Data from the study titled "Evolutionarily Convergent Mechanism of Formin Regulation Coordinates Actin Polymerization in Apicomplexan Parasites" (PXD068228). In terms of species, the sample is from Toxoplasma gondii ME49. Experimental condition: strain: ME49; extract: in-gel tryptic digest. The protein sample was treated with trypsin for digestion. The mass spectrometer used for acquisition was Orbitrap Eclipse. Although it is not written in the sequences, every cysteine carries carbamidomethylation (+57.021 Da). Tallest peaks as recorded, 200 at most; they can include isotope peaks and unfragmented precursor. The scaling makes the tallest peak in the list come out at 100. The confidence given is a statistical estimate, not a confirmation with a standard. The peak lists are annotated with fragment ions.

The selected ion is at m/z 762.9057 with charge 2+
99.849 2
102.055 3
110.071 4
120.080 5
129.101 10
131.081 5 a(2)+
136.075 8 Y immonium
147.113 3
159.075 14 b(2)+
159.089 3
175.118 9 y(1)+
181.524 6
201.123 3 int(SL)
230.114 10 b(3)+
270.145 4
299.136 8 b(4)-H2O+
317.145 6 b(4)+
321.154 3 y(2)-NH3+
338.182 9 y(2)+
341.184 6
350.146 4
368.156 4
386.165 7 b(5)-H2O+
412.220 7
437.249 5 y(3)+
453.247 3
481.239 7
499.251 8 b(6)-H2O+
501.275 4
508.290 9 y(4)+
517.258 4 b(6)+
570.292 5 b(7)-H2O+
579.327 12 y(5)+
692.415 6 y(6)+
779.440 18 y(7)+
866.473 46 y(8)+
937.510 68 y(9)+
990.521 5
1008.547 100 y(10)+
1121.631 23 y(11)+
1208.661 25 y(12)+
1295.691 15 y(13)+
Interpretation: SAASSLAASSLAAVYR (0.99)
PTMs: none; Chemical formula: C65H109N19O23; Calculated monoisotopic mass: 1523.7944 Da; Share of listed intensity explained: 84%; Bond coverage: 14 of 15; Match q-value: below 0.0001; Protein match: Uncharacterized protein (TGME49_267650, S8EYV4); Species: Toxoplasma gondii; Residues whose order the peaks leave open: S1-A2